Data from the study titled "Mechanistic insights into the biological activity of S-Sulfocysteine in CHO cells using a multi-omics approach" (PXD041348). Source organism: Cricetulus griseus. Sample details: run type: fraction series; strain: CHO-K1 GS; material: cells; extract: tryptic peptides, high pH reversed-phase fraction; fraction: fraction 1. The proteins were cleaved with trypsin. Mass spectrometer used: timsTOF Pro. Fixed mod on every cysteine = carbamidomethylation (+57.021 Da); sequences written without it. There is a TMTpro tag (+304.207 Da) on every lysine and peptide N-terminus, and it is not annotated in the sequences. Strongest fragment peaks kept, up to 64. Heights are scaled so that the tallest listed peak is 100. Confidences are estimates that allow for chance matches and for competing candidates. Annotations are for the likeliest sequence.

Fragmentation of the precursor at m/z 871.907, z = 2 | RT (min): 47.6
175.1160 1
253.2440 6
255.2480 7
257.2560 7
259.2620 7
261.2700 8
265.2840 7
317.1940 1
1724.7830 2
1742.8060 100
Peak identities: 175.1160 = y1 | 1742.8060 = parent
Candidates:
  DSVTCPTCQGTGR (60%)